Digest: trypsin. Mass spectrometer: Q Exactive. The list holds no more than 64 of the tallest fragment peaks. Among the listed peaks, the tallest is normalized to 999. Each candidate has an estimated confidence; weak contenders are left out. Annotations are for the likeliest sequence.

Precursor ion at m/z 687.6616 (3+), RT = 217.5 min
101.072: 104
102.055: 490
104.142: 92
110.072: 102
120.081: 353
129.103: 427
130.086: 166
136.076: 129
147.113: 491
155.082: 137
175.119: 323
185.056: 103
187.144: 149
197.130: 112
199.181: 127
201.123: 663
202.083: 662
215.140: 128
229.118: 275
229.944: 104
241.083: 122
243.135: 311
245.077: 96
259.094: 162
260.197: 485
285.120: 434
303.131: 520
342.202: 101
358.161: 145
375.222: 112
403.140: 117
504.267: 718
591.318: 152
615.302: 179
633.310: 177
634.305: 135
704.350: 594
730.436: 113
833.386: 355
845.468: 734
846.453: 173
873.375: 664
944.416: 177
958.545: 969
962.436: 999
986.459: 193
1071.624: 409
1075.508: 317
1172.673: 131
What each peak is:
- y1 +K, 147.113
- y2 +L, 260.197
- y4 +DE, 504.267
- y5 +Q(deam), 633.310
- y6 +A, 704.350
- y7 +E, 833.386
- y8 +E, 962.436
- y9 +I, 1075.508
- b6, 615.302
- b8 +EE, 873.375
- b9 +L, 986.459
- y1-H2O, 129.103
- y1-NH3, 130.086
- y8-H2O, 944.416
- internal VEE, 358.161
- internal GC(cam)GQ, 403.140
- Imm-Q, 101.072
- Imm-E, 102.055
Top candidate: IGC(cam)GQVEELIEEAQ(deam)DELK 99%
PTMs: carbamidomethylation on C3 and deamidation on Q14 | Monoisotopic mass: 2059.9620 Da | Precursor error: +0.5 ppm | Explained intensity: 46% | Bonds covered: 10 of 17 | Order taken from the database: I1-V6, D15-E16